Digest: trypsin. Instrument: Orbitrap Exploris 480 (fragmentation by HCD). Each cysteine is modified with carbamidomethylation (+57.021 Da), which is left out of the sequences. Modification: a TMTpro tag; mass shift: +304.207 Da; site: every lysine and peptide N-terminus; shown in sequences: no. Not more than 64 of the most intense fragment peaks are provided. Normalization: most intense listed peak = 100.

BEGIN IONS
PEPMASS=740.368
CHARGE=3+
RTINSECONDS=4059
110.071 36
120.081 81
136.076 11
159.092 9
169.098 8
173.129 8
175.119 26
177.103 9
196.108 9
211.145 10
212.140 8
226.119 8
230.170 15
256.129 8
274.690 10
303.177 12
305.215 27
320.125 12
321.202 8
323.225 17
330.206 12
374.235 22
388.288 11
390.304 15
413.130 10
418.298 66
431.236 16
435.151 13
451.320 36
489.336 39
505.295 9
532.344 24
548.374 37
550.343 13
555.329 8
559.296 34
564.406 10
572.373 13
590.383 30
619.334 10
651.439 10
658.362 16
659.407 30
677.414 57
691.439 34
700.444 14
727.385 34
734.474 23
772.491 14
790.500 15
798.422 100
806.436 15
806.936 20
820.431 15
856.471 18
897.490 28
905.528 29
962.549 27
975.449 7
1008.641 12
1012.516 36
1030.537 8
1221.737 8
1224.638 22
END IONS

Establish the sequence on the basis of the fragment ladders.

The precursor has m/z 740.368 and charge 3+, which gives a neutral mass of 2218.082 Da.

The y ions, taken from the C-terminus, build up from water plus a proton (19.018):
y1 175.119: +156.101 = R
y2 303.177: +128.058 = Q
y3 431.236: +128.059 = Q
y4 559.296: +128.060 = Q
y5 658.362: +99.066 = V
Between the last y ion and the whole peptide (MH+): 1560.73 = residues left unassigned

b ions, from the N-terminus, starting at a proton (1.007):
b1 418.298: +417.291 = L/I with the terminal +304.21
b2 489.336: +71.038 = A
b3 590.383: +101.047 = T
b4 677.414: +87.031 = S
b5 790.500: +113.086 = L/I
b6 905.528: +115.028 = D
b7 962.549: +57.021 = G
b9 1224.638: +262.089 = a gap consistent with D + F, or M + M

The complement of y 658.362 lies 337.10 from b 1224.638: residues left unassigned

So far the sequence reads LATSLDG<gap 262.089><gap 337.10>VQQQR, with masses in place of the unread parts. Mass does not tell L from I, so L stands for either.

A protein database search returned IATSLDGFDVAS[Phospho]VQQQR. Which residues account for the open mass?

262.089: FD, 262.095 by calculation
337.10: VAS[Phospho], 337.104 by calculation
Whole peptide: calculated 2218.096 Da, measured 2218.082.

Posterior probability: 90%
Explained peaks:
- immonium F, 120.081
- y1, 175.119
- y2, 303.177
- intact tag, 305.215
- int DGF, 320.125
- a1, 390.304
- b1, 418.298
- y3, 431.236
- int DGFD, 435.151
- b2, 489.336
- y4, 559.296
- b3-H2O, 572.373
- b3, 590.383
- y5, 658.362
- b4-H2O, 659.407
- b4, 677.414
- y6-H3PO4, 727.385
- b5-H2O, 772.491
- b5, 790.500
- y7-H3PO4, 798.422
- y8-H3PO4, 897.490
- b6, 905.528
- b7, 962.549
- y9-H3PO4, 1012.516
- b9, 1224.638